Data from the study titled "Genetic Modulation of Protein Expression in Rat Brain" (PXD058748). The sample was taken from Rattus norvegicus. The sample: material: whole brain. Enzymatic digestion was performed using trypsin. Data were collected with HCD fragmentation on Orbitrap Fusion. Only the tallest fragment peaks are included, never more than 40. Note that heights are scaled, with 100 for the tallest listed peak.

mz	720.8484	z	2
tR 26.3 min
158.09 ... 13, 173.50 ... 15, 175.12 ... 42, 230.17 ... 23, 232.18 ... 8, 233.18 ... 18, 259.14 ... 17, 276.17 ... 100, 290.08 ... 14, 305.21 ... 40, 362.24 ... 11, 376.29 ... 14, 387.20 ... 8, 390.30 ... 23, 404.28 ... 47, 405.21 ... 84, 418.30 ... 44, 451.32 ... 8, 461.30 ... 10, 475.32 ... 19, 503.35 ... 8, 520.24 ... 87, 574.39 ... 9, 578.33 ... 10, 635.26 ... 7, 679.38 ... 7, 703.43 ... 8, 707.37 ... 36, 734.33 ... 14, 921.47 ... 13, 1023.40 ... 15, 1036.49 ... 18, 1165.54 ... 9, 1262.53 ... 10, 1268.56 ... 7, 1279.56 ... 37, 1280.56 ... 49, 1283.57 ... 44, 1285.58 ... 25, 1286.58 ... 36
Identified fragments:
y1 +R 175.12
y2 +T 276.17
y3 +E 405.21
y4 +D 520.24
y5 +D 635.26
y6 +V 734.33
y8 +C[+57.0215]E 1023.40
b1 +[+304.2071]-I 418.30
b2 +C[+57.0215] 578.33
b3 +E 707.37
b5 +VD 921.47
b6 +D 1036.49
b7 +E 1165.54
y1-NH3 158.09
y2-NH3 259.14
y3-H2O 387.20
a1 390.30
a3 679.38
int(C[+57.0215]E) 290.08
tag ion 305.21
Peptide call: [+304.2071]-IC[+57.0215]EVDDETR - near certain
Backbone bonds with an ion: 8 of 8
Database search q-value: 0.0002
Order not shown by the fragments: none